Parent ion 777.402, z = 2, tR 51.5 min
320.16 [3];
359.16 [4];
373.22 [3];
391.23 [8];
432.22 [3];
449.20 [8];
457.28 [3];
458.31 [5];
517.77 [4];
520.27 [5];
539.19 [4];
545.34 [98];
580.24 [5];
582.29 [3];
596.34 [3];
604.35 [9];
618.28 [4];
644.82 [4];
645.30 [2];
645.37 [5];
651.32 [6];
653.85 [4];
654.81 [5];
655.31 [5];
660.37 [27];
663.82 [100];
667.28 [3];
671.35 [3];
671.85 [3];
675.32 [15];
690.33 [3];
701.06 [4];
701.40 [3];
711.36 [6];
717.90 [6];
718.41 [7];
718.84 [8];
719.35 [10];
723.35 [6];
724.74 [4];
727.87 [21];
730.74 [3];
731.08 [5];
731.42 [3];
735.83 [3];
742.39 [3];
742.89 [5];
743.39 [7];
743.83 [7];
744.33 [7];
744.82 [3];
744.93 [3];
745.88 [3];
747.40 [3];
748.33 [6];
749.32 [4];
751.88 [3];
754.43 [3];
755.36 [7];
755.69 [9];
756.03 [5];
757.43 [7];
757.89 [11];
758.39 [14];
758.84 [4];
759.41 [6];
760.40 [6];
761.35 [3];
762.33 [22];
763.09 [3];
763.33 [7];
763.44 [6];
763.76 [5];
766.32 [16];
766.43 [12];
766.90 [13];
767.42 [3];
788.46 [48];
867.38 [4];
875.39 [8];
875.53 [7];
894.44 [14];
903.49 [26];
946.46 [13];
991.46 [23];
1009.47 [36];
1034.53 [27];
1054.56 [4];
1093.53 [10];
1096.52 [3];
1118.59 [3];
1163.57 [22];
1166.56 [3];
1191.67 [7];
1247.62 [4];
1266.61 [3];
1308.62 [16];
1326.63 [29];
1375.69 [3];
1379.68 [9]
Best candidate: VKYEMDKDSGLIR
Match probability: 99%
Modified residues: none
Theoretical neutral mass: 1552.7919 Da
Backbone bonds with an ion: 11 of 12
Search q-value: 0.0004
Order taken from the database: G10-L11
Peak assignments:
359.16 internal-DKD
373.22 b(3)-H2O
391.23 b(3)
458.31 y(4)
517.77 y(9)²⁺
520.27 b(4)
545.34 y(5)
582.29 y(10)²⁺
651.32 b(5)
654.81 y(11)-H2O²⁺
655.31 y(11)-NH3²⁺
660.37 y(6)
663.82 y(11)²⁺
719.35 y(12)-NH3²⁺
727.87 y(12)²⁺
748.33 b(6)-H2O
749.32 b(6)-NH3
788.46 y(7)
894.44 b(7)
903.49 y(8)
991.46 b(8)-H2O
1009.47 b(8)
1034.53 y(9)
1163.57 y(10)
1266.61 b(11)
1308.62 y(11)-H2O
1326.63 y(11)
1379.68 b(12)

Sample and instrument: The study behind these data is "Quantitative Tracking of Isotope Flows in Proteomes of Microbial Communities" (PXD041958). Sample conditions: organism: acid mine drainage microbial community; material: biofilm; time: time point 0; setting: laboratory bioreactor, 40 °C, aerobic. Protease used: trypsin. Note that the data were acquired on LTQ Orbitrap Velos with CID fragmentation.